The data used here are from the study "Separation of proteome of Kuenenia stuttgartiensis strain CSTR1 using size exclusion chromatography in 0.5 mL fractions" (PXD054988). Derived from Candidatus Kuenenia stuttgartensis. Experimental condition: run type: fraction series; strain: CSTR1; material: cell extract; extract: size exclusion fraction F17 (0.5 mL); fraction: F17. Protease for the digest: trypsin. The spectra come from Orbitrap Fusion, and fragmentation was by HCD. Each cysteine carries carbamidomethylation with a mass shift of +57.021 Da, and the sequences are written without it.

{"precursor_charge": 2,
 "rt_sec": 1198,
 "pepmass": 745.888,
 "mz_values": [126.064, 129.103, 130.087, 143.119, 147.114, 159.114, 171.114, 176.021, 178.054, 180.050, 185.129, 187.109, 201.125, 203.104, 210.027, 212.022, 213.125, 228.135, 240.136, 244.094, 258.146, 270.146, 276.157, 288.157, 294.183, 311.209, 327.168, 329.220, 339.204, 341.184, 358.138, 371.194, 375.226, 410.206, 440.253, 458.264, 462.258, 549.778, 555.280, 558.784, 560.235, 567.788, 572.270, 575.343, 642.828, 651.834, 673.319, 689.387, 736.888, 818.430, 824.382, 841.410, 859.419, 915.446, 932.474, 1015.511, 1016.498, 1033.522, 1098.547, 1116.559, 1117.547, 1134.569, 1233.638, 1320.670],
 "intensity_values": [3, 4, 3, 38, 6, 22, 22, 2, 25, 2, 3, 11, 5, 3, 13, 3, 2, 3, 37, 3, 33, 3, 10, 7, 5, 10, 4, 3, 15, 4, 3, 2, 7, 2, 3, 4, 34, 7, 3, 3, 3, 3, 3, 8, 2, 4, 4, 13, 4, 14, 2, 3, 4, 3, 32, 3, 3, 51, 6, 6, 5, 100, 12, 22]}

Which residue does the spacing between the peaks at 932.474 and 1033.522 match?
Between the peaks lies a gap of 101.048, matching threonine (T), for which the residue mass is 101.048.

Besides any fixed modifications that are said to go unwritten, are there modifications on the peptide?
No, nothing to report.

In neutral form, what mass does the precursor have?
The expression (m/z − 1.00728) × 2 evaluates to 1489.761 Da.

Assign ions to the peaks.
147.114: y(1)
276.157: y(2)
375.226: y(3)
462.258: y(4)
575.343: y(5)
689.387: y(6)
818.430: y(7)
932.474: y(8)
1033.522: y(9)
1134.569: y(10)
567.788: y(10)^2
1233.638: y(11)
1320.670: y(12)
171.114: b(2)
258.146: b(3)
458.264: b(5)
1116.559: b(11)
129.103: y(1)-18
130.087: y(1)-17
915.446: y(8)-17
1015.511: y(9)-18
1016.498: y(9)-17
1117.547: y(10)-17
558.784: y(10)-18^2
651.834: y(12)-18^2
240.136: b(3)-18
339.204: b(4)-18
440.253: b(5)-18
1098.547: b(11)-18
143.119: a(2)
736.888: parent-18^2
159.114: SV-28 internal
187.109: SV internal
201.125: IS internal
203.104: TT internal
228.135: NI internal
244.094: NE internal
270.146: SVT-18 internal
288.157: SVT internal
358.138: NEN internal

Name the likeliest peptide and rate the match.
GISVTTNENISVEK
Estimated confidence: confident

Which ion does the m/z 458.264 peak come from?
The ion b(5) accounts for m/z 458.264: the first 5 residues (GISVT), charge 1+.

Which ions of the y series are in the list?
y1, y2, y3, y4, y5, y6, y7, y8, y9, y10, y11 and y12.